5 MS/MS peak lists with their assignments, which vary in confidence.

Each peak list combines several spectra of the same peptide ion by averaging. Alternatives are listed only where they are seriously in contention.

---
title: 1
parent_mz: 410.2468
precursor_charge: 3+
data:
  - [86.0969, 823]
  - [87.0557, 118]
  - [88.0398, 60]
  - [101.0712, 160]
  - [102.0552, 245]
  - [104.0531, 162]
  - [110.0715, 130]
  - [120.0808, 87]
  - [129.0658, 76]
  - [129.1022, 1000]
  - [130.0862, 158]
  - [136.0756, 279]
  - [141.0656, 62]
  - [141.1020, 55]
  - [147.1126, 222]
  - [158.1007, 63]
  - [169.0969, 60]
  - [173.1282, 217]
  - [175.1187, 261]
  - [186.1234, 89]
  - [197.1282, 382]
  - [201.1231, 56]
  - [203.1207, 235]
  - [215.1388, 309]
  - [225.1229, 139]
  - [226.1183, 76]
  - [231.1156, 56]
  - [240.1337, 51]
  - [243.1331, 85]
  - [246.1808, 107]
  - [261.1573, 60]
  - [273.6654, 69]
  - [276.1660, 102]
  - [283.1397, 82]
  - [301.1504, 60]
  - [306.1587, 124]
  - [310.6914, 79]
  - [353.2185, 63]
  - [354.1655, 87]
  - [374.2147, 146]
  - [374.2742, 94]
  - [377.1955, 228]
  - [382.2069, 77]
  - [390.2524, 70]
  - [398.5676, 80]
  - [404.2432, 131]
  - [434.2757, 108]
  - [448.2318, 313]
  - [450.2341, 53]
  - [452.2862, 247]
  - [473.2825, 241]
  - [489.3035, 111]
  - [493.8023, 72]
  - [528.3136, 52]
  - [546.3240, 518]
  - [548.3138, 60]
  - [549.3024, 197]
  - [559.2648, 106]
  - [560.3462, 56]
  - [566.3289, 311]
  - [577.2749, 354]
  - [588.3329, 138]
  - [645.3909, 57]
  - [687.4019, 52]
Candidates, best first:
#1 ELKVNVGDKVK, very strong, 99%
Peak labels: 129.1022 = y1-H2O, 86.0969 = L/I immonium, 546.3240 = y5, 566.3289 = b5-H2O, 215.1388 = a2, 452.2862 = b4-H2O, 102.0552 = a1, 147.1126 = y1, 130.0862 = y1-NH3, 225.1229 = b2-H2O, 404.2432 = p-H2O(3+), 87.0557 = N immonium, 489.3035 = y4, 246.1808 = y2, 374.2742 = y3, 243.1331 = b2, 493.8023 = y9(2+), 273.6654 = y5(2+), 353.2185 = b3-H2O, 88.0398 = D immonium, 301.1504 = internal-GDK, 645.3909 = y6, 528.3136 = y5-H2O

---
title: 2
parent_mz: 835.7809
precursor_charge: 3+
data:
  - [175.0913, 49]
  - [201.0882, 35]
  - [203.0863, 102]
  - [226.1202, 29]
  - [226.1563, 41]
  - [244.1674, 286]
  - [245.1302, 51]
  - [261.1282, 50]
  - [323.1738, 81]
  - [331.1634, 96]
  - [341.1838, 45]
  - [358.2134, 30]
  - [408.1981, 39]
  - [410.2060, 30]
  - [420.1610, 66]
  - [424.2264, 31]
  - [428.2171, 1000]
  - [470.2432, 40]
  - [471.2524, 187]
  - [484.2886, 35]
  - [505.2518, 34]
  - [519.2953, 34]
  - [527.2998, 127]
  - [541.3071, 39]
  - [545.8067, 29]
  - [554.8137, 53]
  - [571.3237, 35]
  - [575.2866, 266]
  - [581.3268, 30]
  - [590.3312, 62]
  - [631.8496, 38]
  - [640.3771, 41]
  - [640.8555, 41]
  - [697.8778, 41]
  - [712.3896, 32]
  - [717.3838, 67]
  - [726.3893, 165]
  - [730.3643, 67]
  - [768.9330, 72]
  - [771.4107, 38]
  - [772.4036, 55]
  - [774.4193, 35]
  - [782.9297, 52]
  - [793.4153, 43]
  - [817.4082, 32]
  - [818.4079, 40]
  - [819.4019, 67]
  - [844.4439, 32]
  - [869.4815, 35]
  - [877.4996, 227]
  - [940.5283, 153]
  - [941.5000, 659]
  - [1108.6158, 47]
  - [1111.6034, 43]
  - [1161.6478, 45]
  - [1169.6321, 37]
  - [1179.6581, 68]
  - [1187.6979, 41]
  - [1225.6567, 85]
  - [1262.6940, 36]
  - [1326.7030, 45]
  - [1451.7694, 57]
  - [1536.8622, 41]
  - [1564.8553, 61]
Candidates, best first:
#1 EAIKRAEAAPAATGGGIPGM(ox)LPWPK, very strong, 99%
Peak labels: 941.5000 = y8, 244.1674 = y2, 877.4996 = y8-CH4SO, 471.2524 = y8(2+), 726.3893 = b16(2+), 940.5283 = b9, 527.2998 = y4, 1225.6567 = y12, 1179.6581 = b12, 717.3838 = b16-H2O(2+), 590.3312 = b12(2+), 1564.8553 = b17, 1451.7694 = b16, 554.8137 = b11(2+), 782.9297 = b17(2+), 261.1282 = internal-M(ox)L, 1108.6158 = b11, 1161.6478 = b12-H2O, 341.1838 = internal-PAAT, 1326.7030 = y13, 1111.6034 = y10, 640.8555 = b13(2+), 697.8778 = b15(2+), 226.1563 = y2-H2O, 1536.8622 = a17, 631.8496 = b13-H2O(2+), 1262.6940 = b13-H2O, 869.4815 = b8, 774.4193 = b17-NH3(2+), 201.0882 = b2, 519.2953 = b10(2+), 844.4439 = y7, 545.8067 = b11-H2O(2+)

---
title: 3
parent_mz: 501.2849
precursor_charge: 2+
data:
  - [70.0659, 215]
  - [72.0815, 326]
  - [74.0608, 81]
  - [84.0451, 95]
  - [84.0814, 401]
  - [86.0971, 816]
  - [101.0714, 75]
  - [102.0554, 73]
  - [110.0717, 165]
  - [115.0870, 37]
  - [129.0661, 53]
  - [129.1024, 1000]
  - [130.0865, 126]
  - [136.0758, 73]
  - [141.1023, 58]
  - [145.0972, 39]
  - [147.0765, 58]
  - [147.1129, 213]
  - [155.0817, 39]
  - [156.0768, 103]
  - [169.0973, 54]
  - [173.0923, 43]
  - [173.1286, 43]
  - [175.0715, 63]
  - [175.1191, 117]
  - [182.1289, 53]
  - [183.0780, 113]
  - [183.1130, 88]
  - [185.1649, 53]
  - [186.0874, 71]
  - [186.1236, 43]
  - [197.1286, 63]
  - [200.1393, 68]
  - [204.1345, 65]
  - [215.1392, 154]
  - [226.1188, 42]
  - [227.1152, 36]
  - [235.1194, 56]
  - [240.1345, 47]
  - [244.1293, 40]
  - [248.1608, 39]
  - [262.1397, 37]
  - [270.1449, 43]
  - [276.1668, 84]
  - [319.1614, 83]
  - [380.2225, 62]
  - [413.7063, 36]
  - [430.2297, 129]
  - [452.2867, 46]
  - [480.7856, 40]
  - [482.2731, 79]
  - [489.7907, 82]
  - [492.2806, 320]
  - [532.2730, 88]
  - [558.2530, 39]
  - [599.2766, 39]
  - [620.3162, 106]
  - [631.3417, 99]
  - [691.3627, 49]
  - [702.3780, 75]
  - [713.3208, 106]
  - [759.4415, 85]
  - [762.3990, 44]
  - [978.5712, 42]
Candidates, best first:
#1 EIKVNVGDK, weak, 50%
#2 ELKVNVGDK, weak, 50%
The sequence fits with Ile and with Leu.
Peak labels, taking the likeliest candidate: 129.1024 = y1-H2O, 86.0971 = L/I immonium, 84.0814 = K-NH3 immonium, 72.0815 = V immonium, 492.2806 = p-H2O(2+), 147.1129 = y1, 215.1392 = a2, 130.0865 = y1-NH3, 631.3417 = y6, 84.0451 = E-H2O immonium, 532.2730 = y5, 759.4415 = y7, 319.1614 = y3, 102.0554 = a1, 380.2225 = y7(2+), 452.2867 = b4-H2O, 244.1293 = y2-H2O, 262.1397 = y2

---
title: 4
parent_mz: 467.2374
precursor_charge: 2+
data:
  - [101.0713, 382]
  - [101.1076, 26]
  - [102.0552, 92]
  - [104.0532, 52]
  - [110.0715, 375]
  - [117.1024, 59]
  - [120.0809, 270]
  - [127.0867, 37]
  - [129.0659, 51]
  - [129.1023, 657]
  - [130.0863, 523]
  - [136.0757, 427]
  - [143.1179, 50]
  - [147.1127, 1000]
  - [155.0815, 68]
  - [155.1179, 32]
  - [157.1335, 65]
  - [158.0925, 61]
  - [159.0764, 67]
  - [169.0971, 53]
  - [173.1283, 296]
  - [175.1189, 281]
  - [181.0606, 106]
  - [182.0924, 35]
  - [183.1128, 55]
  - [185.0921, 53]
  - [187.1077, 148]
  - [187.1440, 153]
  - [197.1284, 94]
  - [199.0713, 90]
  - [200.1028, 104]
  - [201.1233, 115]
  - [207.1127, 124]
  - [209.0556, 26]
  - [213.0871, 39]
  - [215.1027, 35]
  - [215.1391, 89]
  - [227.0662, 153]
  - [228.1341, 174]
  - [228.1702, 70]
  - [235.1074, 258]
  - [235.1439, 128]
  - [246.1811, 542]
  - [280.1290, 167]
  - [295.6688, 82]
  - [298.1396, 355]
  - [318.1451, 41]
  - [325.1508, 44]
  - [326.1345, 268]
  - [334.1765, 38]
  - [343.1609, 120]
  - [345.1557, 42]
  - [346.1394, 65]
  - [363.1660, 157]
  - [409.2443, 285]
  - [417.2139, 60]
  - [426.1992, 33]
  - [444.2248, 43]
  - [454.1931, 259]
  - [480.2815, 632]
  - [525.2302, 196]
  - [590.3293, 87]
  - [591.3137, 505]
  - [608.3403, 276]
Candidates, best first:
#1 E(pyro)DVQAYVK, very strong, 99%
Peak labels: 147.1127 = y1, 129.1023 = y1-H2O, 480.2815 = y4, 246.1811 = y2, 130.0863 = y1-NH3, 591.3137 = y5-NH3, 136.0757 = Y immonium, 101.0713 = Q immonium, 298.1396 = a3, 409.2443 = y3, 608.3403 = y5, 326.1345 = b3, 454.1931 = b4, 235.1074 = internal-AY, 525.2302 = b5, 228.1341 = internal-VQ, 363.1660 = internal-QAY, 227.0662 = b2, 187.1077 = internal-DV-CO, 207.1127 = internal-AY-CO, 343.1609 = internal-DVQ, 200.1028 = internal-QA, 199.0713 = a2, 228.1702 = y2-H2O, 334.1765 = internal-AYV, 215.1027 = internal-DV, 426.1992 = a4, 101.1076 = K immonium, 209.0556 = b2-H2O

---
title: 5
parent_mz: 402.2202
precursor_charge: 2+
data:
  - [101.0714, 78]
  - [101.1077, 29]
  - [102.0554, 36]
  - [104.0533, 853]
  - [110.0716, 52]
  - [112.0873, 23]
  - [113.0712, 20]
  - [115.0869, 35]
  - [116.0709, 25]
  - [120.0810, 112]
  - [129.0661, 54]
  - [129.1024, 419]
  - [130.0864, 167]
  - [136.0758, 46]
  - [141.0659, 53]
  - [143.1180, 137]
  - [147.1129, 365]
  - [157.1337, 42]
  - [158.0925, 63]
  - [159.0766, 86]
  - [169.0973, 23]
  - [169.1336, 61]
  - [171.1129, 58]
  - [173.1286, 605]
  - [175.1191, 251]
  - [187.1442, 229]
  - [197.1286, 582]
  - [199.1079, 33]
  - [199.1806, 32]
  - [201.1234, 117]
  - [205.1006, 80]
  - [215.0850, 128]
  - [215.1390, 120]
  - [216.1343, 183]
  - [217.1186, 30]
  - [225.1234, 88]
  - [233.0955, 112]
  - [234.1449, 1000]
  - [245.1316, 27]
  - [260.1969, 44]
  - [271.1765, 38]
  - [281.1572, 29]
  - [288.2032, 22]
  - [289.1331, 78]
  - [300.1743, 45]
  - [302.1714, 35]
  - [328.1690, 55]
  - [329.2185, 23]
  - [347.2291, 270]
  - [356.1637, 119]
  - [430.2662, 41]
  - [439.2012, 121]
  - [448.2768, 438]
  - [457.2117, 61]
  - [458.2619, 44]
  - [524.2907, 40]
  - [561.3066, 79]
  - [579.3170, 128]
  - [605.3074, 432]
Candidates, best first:
#1 E(pyro)LMTISK, very strong, 99%
Peak labels: 234.1449 = y2, 104.0533 = M immonium, 173.1286 = internal-IS-CO, 197.1286 = a2, 448.2768 = y4, 129.1024 = y1-H2O, 147.1129 = y1, 347.2291 = y3, 187.1442 = internal-TI-CO, 216.1343 = y2-H2O, 130.0864 = y1-NH3, 215.0850 = internal-MT-H2O, 579.3170 = y5, 439.2012 = b4-H2O, 215.1390 = internal-TI, 356.1637 = b3, 201.1234 = internal-IS, 233.0955 = internal-MT, 225.1234 = b2, 205.1006 = internal-MT-CO, 561.3066 = y5-H2O, 457.2117 = b4, 328.1690 = a3, 430.2662 = y4-H2O, 302.1714 = internal-TIS, 217.1186 = y2-NH3, 101.1077 = K immonium, 281.1572 = y5-H2O(2+), 245.1316 = internal-LM, 329.2185 = y3-H2O

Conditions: Organism of origin: Escherichia coli. Precursors were fragmented using HCD.